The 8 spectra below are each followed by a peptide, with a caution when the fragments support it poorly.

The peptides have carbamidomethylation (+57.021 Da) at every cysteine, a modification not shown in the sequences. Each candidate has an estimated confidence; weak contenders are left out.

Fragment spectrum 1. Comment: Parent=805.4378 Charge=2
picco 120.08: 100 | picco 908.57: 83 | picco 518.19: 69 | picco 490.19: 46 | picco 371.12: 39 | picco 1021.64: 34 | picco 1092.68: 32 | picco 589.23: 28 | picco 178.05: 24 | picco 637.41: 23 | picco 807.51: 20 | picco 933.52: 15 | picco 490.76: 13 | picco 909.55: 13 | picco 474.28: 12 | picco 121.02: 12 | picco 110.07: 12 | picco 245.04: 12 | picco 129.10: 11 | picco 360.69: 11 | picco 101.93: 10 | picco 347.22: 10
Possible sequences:
  [-17.0265]-QSDGFAITAVHLVLR [probable]
Calculated monoisotopic mass: 1608.8624 Da
Order not fixed by the main ion series: Q1-G4, A9-V10, H11-R15
Explained peaks: 120.08 = F immonium | 908.57 = y8 | 518.19 = b5 | 490.19 = a5 | 371.12 = b4 | 1021.64 = y9 | 1092.68 = y10 | 589.23 = b6 | 637.41 = y5 | 807.51 = y7 | 110.07 = H immonium

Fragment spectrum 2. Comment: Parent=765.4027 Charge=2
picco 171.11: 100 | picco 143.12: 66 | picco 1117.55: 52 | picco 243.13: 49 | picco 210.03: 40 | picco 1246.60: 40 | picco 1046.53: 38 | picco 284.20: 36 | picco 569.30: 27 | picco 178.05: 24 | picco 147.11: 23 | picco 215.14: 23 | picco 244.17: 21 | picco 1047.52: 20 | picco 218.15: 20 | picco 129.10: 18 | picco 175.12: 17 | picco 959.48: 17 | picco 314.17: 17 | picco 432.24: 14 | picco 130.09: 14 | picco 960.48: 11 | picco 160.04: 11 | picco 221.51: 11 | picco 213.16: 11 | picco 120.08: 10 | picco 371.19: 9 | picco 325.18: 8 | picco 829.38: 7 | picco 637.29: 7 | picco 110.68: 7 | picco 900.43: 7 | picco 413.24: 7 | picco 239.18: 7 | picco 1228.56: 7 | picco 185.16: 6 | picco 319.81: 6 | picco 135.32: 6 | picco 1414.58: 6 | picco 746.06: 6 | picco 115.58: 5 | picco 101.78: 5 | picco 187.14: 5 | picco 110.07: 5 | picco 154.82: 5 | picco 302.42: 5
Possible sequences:
  AVIEASGGYLHDVAK [confident]
Calculated monoisotopic mass: 1528.7886 Da
Order not fixed by the main ion series: A1-V2, G7-L10, D12-V13
Explained peaks: 171.11 = b2 | 143.12 = a2 | 1117.55 = y11 | 243.13 = internal-IE | 1246.60 = y12 | 1046.53 = y10 | 284.20 = b3 | 569.30 = y5 | 147.11 = y1 | 215.14 = internal-IE-CO | 218.15 = y2 | 129.10 = y1-H2O | 959.48 = y9 | 314.17 = internal-IEA | 432.24 = y4 | 130.09 = y1-NH3 | 213.16 = internal-VI | 413.24 = b4 | 185.16 = internal-VI-CO | 110.07 = H immonium

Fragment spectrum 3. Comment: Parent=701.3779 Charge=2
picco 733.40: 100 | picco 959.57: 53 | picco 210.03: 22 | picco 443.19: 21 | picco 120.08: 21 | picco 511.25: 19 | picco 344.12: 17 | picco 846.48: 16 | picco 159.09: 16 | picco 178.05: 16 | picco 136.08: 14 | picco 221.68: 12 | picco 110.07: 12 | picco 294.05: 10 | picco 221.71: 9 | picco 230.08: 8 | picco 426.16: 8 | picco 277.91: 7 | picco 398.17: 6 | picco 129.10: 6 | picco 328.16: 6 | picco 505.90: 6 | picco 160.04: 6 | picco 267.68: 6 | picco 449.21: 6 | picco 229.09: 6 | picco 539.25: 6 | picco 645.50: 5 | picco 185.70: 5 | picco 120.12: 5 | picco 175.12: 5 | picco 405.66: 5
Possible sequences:
  DGGNVLIPSFAVGR [probable]
Calculated monoisotopic mass: 1400.7412 Da
Order not fixed by the main ion series: D1-G3, P8-G13
Explained peaks: 733.40 = y7 | 959.57 = y9 | 443.19 = b5 | 120.08 = F immonium | 344.12 = b4 | 846.48 = y8 | 230.08 = b3 | 426.16 = b5-NH3 | 229.09 = internal-GGN | 175.12 = y1

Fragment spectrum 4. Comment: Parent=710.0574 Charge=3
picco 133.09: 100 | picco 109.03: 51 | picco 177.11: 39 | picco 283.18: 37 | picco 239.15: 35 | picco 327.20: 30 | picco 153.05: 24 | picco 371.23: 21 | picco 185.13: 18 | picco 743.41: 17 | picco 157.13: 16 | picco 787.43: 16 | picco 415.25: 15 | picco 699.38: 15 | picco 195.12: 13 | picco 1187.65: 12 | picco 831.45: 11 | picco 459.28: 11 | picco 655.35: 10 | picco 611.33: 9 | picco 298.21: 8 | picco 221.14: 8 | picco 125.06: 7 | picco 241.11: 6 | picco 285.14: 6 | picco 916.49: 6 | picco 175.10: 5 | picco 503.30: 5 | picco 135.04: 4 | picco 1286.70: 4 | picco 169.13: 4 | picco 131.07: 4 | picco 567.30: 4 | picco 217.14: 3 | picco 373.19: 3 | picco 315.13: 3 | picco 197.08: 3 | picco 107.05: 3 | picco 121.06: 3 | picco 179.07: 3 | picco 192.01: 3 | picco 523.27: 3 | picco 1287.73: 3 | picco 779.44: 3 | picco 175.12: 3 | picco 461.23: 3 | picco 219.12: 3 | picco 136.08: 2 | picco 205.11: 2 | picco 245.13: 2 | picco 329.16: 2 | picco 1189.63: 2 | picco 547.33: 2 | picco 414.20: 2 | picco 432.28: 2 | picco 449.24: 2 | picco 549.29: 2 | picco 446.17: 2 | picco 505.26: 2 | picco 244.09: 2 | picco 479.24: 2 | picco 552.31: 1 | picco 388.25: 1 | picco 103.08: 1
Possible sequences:
  ALLMAENVVGTLHNLYTLR [probable]
Calculated monoisotopic mass: 2127.1510 Da
Order not fixed by the main ion series: A1-L2, M4-V8, G10-L12, N14-L15, Y16-L18
Explained peaks: 185.13 = b2 | 157.13 = a2 | 1187.65 = y10 | 611.33 = b6-H2O | 298.21 = b3 | 916.49 = y7 | 1286.70 = y11 | 779.44 = y6 | 175.12 = y1 | 136.08 = Y immonium | 552.31 = y4

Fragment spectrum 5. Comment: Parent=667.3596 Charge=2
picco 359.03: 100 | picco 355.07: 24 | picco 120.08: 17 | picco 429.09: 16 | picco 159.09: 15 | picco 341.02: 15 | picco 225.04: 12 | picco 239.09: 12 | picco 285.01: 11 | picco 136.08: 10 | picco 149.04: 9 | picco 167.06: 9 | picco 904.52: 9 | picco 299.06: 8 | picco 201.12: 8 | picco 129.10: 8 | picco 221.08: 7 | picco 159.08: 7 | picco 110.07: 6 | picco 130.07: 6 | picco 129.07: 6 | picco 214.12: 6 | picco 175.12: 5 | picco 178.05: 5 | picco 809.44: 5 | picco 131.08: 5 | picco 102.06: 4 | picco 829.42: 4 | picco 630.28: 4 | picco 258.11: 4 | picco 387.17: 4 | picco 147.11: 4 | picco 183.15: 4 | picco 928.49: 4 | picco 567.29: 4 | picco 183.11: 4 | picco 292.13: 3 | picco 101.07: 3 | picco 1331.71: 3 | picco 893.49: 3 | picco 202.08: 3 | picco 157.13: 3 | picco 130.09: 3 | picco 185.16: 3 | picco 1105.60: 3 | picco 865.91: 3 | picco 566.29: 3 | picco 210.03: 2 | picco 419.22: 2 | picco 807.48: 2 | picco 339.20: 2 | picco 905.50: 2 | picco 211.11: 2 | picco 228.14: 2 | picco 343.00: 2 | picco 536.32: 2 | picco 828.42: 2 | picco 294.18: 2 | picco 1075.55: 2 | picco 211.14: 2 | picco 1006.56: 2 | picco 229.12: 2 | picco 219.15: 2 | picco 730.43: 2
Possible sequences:
  EVSNPSAIFLTR [likely]
Explained peaks: 120.08 = F immonium | 904.52 = y8 | 201.12 = a2 | 175.12 = y1 | 102.06 = a1 | 1105.60 = y10 | 807.48 = y7 | 211.11 = b2-H2O | 536.32 = y4 | 229.12 = b2

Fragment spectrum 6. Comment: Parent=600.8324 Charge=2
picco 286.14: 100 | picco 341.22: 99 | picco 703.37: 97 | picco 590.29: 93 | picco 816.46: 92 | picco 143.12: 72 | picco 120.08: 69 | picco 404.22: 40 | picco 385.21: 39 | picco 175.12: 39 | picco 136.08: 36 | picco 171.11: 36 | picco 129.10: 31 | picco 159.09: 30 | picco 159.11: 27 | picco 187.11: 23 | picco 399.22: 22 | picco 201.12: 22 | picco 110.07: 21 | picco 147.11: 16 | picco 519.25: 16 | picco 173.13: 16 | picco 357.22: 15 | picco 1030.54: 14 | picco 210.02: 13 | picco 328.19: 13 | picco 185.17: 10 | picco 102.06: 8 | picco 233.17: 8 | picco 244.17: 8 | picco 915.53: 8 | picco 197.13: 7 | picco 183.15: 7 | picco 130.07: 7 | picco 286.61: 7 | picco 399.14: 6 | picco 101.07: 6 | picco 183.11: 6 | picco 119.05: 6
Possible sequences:
  GIDVLIADTAGR [confident]
Calculated monoisotopic mass: 1199.6510 Da
Order not fixed by the main ion series: G1-I2, T9-G11
Explained peaks: 286.14 = b3 | 703.37 = y7 | 590.29 = y6 | 816.46 = y8 | 143.12 = a2 | 404.22 = y4 | 385.21 = b4 | 175.12 = y1 | 171.11 = b2 | 519.25 = y5 | 1030.54 = y10 | 328.19 = internal-IDV | 915.53 = y9

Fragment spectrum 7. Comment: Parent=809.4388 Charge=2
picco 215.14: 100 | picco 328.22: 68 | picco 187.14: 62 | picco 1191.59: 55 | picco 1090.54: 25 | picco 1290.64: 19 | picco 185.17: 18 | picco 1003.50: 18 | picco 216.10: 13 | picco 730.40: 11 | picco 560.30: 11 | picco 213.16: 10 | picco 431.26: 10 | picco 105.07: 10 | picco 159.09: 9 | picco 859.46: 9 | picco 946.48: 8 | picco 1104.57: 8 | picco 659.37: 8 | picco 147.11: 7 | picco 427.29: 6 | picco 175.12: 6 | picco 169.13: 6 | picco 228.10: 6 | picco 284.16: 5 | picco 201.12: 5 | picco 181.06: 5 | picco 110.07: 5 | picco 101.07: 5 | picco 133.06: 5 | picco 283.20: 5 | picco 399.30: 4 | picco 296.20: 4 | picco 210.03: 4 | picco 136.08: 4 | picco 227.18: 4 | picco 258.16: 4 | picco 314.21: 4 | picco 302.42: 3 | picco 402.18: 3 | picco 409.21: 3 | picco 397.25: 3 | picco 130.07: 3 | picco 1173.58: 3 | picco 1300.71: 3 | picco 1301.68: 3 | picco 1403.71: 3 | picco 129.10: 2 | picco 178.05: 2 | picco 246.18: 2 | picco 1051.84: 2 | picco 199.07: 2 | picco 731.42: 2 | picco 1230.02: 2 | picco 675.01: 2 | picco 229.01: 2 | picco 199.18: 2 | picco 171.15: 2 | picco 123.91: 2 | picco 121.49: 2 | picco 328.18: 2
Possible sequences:
  TLLVTSGSEAVENAVK [confident]
Calculated monoisotopic mass: 1616.8621 Da
Order not fixed by the main ion series: T1-L2
Explained peaks: 215.14 = b2 | 328.22 = b3 | 187.14 = a2 | 1191.59 = y12 | 1090.54 = y11 | 1290.64 = y13 | 185.17 = internal-LV-CO | 1003.50 = y10 | 730.40 = y7 | 560.30 = y5 | 213.16 = internal-LV | 431.26 = y4 | 859.46 = y8 | 946.48 = y9 | 659.37 = y6 | 147.11 = y1 | 427.29 = b4 | 201.12 = internal-VT | 296.20 = internal-LVT-H2O | 227.18 = internal-LL | 314.21 = internal-LVT | 1173.58 = y12-H2O | 1301.68 = b13 | 129.10 = y1-H2O | 246.18 = y2 | 199.18 = internal-LL-CO

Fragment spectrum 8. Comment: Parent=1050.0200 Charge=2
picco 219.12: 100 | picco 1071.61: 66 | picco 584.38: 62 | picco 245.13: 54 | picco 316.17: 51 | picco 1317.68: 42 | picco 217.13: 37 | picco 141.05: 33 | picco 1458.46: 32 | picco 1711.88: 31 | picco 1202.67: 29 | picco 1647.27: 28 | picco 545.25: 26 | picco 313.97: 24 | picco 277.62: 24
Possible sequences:
  M[+15.9949]VPFAGYDMPVQYPAGVLK [possible]
Explained peaks: 219.12 = a2 | 1071.61 = y10 | 584.38 = y6 | 245.13 = internal-PF | 316.17 = a3 | 1317.68 = y12 | 217.13 = internal-PF-CO | 1202.67 = y11

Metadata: Protease: trypsin. Spectra from Orbitrap Fusion. Processing: isotope clusters collapsed and converted to charge 1; other peaks left as measured.